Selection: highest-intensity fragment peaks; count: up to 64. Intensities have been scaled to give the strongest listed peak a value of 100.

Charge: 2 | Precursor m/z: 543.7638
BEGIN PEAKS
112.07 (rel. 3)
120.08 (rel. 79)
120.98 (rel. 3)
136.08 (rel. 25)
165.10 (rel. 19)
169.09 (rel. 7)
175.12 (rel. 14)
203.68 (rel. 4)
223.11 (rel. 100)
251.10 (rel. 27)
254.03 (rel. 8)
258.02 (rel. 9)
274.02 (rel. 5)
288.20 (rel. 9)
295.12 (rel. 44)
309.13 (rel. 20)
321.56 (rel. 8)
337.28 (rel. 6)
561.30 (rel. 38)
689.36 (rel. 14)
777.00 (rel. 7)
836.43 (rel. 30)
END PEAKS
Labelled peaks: y1 +R 175.12; y2 +L 288.20; y5 +SGE 561.30; y6 +Q 689.36; y7 +F 836.43; b2 +SY 251.10; a2 223.11; Imm-F 120.08; Imm-Y 136.08
ID: SYFQSGELR (99%)
Modifications: none
Molecular formula: C48H71N13O16
Calculated mass: 1085.5142 Da
Precursor mass error: -1.0 ppm
Share of listed intensity explained: 70%
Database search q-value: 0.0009

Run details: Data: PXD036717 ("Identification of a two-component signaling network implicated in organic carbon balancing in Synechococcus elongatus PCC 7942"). The sample was prepared from Synechococcus elongatus PCC 7942 = FACHB-805. Conditions of this sample: strain: PCC 7942; material: cells; genotype: sucrose export strain (CscB-SPS); extract: streptavidin-enriched biotinylated proteins; comparison: ManS-APEX2 bait versus parent strain without fusion. The protease used was trypsin. Instrument: Q Exactive. Processing: isotope clusters collapsed and converted to charge 1; other peaks left as measured.